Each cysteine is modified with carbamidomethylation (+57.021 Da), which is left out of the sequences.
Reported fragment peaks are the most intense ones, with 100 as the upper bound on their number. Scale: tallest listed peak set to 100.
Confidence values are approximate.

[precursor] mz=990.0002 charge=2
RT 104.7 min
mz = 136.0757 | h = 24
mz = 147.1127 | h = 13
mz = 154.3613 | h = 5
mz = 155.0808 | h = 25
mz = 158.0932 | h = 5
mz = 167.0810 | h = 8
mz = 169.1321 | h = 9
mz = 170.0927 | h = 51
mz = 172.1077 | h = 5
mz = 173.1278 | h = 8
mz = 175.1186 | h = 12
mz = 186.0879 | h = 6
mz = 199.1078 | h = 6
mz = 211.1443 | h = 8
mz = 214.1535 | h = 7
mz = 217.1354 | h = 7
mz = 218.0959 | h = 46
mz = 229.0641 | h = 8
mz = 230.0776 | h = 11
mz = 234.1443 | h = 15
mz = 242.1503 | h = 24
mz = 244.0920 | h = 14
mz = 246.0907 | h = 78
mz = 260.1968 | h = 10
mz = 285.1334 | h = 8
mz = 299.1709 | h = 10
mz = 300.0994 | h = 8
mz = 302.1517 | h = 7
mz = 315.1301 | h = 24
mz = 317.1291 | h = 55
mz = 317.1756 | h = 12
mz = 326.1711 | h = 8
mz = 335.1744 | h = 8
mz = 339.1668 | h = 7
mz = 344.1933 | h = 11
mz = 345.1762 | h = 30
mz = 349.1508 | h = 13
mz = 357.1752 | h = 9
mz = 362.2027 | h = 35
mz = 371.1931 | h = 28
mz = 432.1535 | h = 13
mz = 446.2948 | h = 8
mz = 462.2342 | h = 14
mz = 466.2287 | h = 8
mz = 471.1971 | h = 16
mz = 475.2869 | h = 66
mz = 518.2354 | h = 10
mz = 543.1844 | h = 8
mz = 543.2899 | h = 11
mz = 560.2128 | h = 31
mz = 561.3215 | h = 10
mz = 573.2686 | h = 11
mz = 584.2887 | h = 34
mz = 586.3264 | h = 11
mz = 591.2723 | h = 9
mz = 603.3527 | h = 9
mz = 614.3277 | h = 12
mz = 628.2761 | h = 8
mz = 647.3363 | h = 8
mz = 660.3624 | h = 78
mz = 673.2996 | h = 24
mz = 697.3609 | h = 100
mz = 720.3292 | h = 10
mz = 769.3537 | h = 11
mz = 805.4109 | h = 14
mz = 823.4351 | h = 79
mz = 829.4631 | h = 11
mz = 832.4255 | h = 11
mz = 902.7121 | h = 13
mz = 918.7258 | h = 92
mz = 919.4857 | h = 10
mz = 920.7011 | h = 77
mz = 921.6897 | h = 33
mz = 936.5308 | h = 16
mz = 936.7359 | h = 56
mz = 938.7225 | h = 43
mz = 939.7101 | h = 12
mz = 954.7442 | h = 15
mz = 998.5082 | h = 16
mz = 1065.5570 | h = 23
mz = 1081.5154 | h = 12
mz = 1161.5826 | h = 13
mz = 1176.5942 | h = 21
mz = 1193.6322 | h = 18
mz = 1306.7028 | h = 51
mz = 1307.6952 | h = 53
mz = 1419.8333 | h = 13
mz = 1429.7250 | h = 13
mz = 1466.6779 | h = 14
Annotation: 147.1127 -> y1 +K; 234.1443 -> y2 +S; 362.2027 -> y3 +Q; 475.2869 -> y4 +I; 603.3527 -> y5 +Q; 660.3624 -> y6 +G; 823.4351 -> y7 +Y; 1065.5570 -> y9 +EI; 1193.6322 -> y10 +Q; 1306.7028 -> y11 +I; 246.0907 -> b2 +NM; 317.1291 -> b3 +A; 432.1535 -> b4 +D; 560.2128 -> b5 +Q; 673.2996 -> b6 +I; 344.1933 -> y3-H2O; 345.1762 -> y3-NH3; 586.3264 -> y5-NH3; 805.4109 -> y7-H2O; 919.4857 -> y8-NH3; 1176.5942 -> y10-NH3; 229.0641 -> b2-NH3; 300.0994 -> b3-NH3; 543.1844 -> b5-NH3; 769.3537 -> b7-NH3; 218.0959 -> a2; 158.0932 -> int GQ-CO; 186.0879 -> int GQ; 214.1535 -> int QI-CO; 242.1503 -> int QI; 244.0920 -> int DQ; 299.1709 -> int GQI; 315.1301 -> int ADQ; 349.1508 -> int YGQ; 357.1752 -> int DQI; 371.1931 -> int IQE; 462.2342 -> int IYGQ; 136.0757 -> Y immonium; 1307.6952 -> y11 iso1
Peptide call: NMADQIIQEIYGQIQSK
How sure: secure
PTMs: none
Elemental formula: C85H139N23O29S
Intensity explained: 52%
Bond coverage: 14 of 16
Measured neutral mass: 1977.986 Da
Residues whose order the peaks leave open: N1-M2, E9-I10
Likely co-fragmented peptide: HFADLLPGFLQAVNDSCYQNDDSVLK (3+), giving 260.1968 -> y2; 285.1334 -> b2; 446.2948 -> y4; 471.1971 -> b4; 561.3215 -> y5; 998.5082 -> b9; 1081.5154 -> y9

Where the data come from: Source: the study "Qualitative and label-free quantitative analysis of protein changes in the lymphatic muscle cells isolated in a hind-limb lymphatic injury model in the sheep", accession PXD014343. Organism(s): Ovis aries. Proteolysis: trypsin. MS used: Q Exactive.